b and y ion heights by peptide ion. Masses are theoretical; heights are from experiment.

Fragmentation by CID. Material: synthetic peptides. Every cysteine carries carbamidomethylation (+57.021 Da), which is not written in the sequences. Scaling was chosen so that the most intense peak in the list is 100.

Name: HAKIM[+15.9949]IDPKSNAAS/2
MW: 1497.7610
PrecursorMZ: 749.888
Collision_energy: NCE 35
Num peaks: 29
337.198 3 b3
362.167 1 y4
413.218 1 b7^2
449.199 1 y5
450.282 3 b4
525.250 1 y10^2
525.792 1 b9^2
569.308 21 b10^2
577.294 1 y6
597.318 5 b5
626.329 12 b11^2
645.840 24 y12^2
661.848 19 b12^2
674.347 100 y7
681.358 7 y13^2
697.366 45 b13^2
710.402 6 b6
789.374 4 y8
825.429 92 b7
902.458 3 y9
922.482 1 b8
1049.493 5 y10
1050.576 7 b9
1137.609 1 b10
1162.577 6 y11
1251.651 1 b11
1290.672 5 y12
1322.688 1 b12
1361.709 1 y13

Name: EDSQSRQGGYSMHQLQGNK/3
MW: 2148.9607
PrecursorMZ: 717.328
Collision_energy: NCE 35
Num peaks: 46
245.077 4 b2
261.156 8 y2
280.164 1 y5^2
318.177 30 y3
332.109 2 b3
344.193 2 y6^2
412.722 65 y7^2
416.183 2 b7^2
446.236 26 y4
460.167 2 b4
473.205 4 b9^2
478.243 17 y8^2
521.759 33 y9^2
547.199 6 b5
554.736 4 b10^2
559.320 65 y5
598.252 9 b11^2
603.290 14 y10^2
631.801 17 y11^2
660.312 24 y12^2
687.378 91 y6
703.301 16 b6
724.341 10 y13^2
732.302 39 b13^2
796.331 80 b14^2
802.392 11 y14^2
824.437 100 y7
831.359 11 b7
845.908 24 y15^2
852.873 80 b15^2
888.381 7 b8
909.937 21 y16^2
916.903 98 b16^2
945.402 50 b9
945.413 50 b17^2
955.478 31 y8
1042.510 24 y9
1108.465 24 b10
1195.497 14 b11
1205.573 3 y10
1262.595 2 y11
1319.616 2 y12
1326.538 25 b12
1447.675 1 y13
1463.597 4 b13
1704.740 1 b15

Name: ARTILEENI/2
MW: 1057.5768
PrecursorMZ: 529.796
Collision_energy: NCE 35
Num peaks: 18
228.146 9 b2
246.145 30 y2
278.184 1 b5^2
329.193 4 b3
375.187 34 y3
407.227 15 b7^2
442.277 45 b4
464.248 100 b8^2
494.277 4 y8^2
504.230 46 y4
555.361 94 b5
617.314 23 y5
684.404 94 b6
730.398 3 y6
813.446 80 b7
831.446 10 y7
927.489 52 b8
987.547 1 y8

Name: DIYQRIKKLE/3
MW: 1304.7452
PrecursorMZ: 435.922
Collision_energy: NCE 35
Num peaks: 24
148.060 3 y1
195.123 1 y3^2
229.118 13 b2
259.171 1 y4^2
261.145 4 y2
315.713 1 y5^2
338.674 1 b5^2
389.239 5 y3
392.182 3 b3
393.763 7 y6^2
457.793 37 y7^2
517.334 4 y4
520.240 1 b4
523.311 5 b8^2
539.324 100 y8^2
579.853 17 b9^2
595.866 3 y9^2
630.419 2 y5
676.341 1 b5
786.520 1 y6
789.425 1 b6
914.578 1 y7
917.520 1 b7
1045.615 1 b8

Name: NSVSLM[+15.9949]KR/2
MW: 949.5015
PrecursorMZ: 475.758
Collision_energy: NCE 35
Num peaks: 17
175.119 14 y1
202.082 16 b2
282.170 3 y4^2
301.151 30 b3
303.214 11 y2
325.686 8 y5^2
375.221 44 y6^2
388.183 9 b4
418.737 48 y7^2
450.249 19 y3
501.267 2 b5
563.333 16 y4
648.302 4 b6
650.365 100 y5
749.434 30 y6
776.397 4 b7
836.466 2 y7

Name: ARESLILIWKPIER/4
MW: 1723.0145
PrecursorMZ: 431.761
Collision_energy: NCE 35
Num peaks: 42
152.584 1 y2^2
175.119 1 y1
179.098 1 b3^2
209.126 1 y3^2
222.614 1 b4^2
228.146 2 b2
257.653 1 y4^2
279.156 3 b5^2
304.162 3 y2
314.524 11 y7^3
321.700 20 y5^2
335.698 20 b6^2
352.218 48 y8^3
357.188 2 b3
389.913 21 y9^3
392.240 19 b7^2
404.248 5 b10^3
414.740 23 y6^2
436.599 1 b11^3
444.220 1 b4
448.782 10 b8^2
456.618 1 y11^3
471.282 71 y7^2
474.294 2 b12^3
499.633 1 y12^3
514.298 2 y4
517.308 1 b13^3
527.824 100 y8^2
541.821 7 b9^2
557.304 25 b5
584.366 6 y9^2
605.869 4 b10^2
642.393 1 y5
654.395 1 b11^2
670.388 20 b6
684.424 1 y11^2
710.937 1 b12^2
775.459 1 b13^2
783.472 5 b7
828.473 1 y6
896.556 1 b8
1082.636 1 b9

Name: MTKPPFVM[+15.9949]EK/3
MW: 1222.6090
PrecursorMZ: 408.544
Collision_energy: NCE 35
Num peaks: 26
147.113 6 y1
181.099 1 b3^2
212.099 2 y3^2
233.095 7 b2
261.633 4 y4^2
276.155 2 y2
278.152 3 b5^2
335.167 4 y5^2
351.686 18 b6^2
361.190 25 b3
401.220 8 b7^2
423.191 6 y3
432.220 12 y7^2
458.243 2 b4
474.738 18 b8^2
496.268 36 y8^2
522.259 7 y4
539.259 21 b9^2
546.792 100 y9^2
555.296 18 b5
669.328 3 y5
702.364 5 b6
766.380 3 y6
801.433 1 b7
863.433 14 y7
948.468 1 b8

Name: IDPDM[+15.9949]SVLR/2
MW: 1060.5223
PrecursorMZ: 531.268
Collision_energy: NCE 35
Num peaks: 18
175.119 1 y1
229.118 4 b2
288.203 1 y2
311.173 1 y5^2
326.171 1 b3
368.687 1 y6^2
387.271 1 y3
417.213 100 y7^2
441.198 1 b4
474.726 4 y8^2
588.233 1 b5
621.339 1 y5
675.265 1 b6
736.366 1 y6
774.334 1 b7
833.419 15 y7
887.418 1 b8
948.445 1 y8

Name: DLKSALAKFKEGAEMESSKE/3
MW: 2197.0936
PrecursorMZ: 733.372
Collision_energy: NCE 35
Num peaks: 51
229.118 2 b2
258.145 1 b5^2
276.155 7 y2
290.135 1 y5^2
314.687 1 b6^2
350.205 1 b7^2
357.213 3 b3
363.187 3 y3
414.253 1 b8^2
420.176 1 y7^2
444.245 5 b4
450.219 9 y4
484.205 1 y9^2
487.787 2 b9^2
515.282 7 b5
551.835 13 b10^2
579.262 7 y5
612.774 7 y11^2
616.356 5 b11^2
628.366 9 b6
644.867 5 b12^2
680.385 11 b13^2
686.308 19 y12^2
699.404 10 b7
710.303 13 y6
744.906 2 b14^2
750.356 7 y13^2
785.875 14 y14^2
810.427 7 b15^2
827.499 7 b8
839.345 15 y7
842.417 19 y15^2
874.948 9 b16^2
877.935 11 y16^2
910.382 7 y8
918.464 15 b17^2
921.451 100 y17^2
961.980 62 b18^2
967.404 15 y9
974.567 5 b9
985.499 26 y18^2
1096.446 11 y10
1102.662 2 b10
1224.541 5 y11
1231.704 1 b11
1288.726 1 b12
1359.763 1 b13
1371.610 2 y12
1488.806 1 b14
1499.705 1 y13
1570.742 1 y14

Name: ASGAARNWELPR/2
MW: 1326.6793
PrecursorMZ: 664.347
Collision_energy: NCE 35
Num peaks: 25
216.098 2 b3
272.172 18 y2
287.135 3 b4
358.172 2 b5
385.256 62 y3
472.223 2 b9^2
485.764 9 y7^2
514.273 19 b6
514.298 19 y4
521.283 1 y8^2
528.765 1 b10^2
556.802 3 y9^2
577.291 6 b11^2
585.312 5 y10^2
628.316 8 b7
700.378 12 y5
814.395 34 b8
814.421 34 y6
943.438 100 b9
970.522 1 y7
1041.559 1 y8
1056.522 48 b10
1112.596 1 y9
1153.575 9 b11
1169.617 1 y10

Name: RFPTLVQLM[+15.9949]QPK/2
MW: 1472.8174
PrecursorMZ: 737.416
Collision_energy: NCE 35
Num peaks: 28
244.166 30 y2
304.177 7 b2
357.719 8 b6^2
372.224 7 y3
401.230 6 b3
430.239 2 y7^2
478.290 11 b8^2
502.277 10 b4
519.260 21 y4
537.305 8 y9^2
551.807 9 b9^2
585.831 8 y10^2
615.361 18 b5
632.344 12 y5
659.365 15 y11^2
664.363 23 b11^2
714.430 100 b6
760.402 13 y6
842.488 24 b7
859.471 6 y7
955.572 27 b8
972.555 9 y8
1073.602 4 y9
1102.608 17 b9
1170.655 11 y10
1230.666 55 b10
1317.724 8 y11
1327.719 5 b11

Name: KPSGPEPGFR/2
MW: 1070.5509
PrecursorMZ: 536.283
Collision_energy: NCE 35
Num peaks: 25
175.119 2 y1
226.155 28 b2
234.134 1 b5^2
303.156 1 y5^2
313.187 1 b3
322.187 1 y2
351.682 5 y6^2
370.208 3 b4
375.693 1 b8^2
379.209 1 y3
380.193 2 y7^2
423.709 10 y8^2
449.227 1 b9^2
467.261 1 b5
472.235 100 y9^2
476.262 72 y4
596.304 40 b6
605.304 1 y5
693.357 1 b7
702.357 18 y6
750.378 1 b8
759.378 41 y7
846.410 70 y8
897.446 9 b9
943.463 60 y9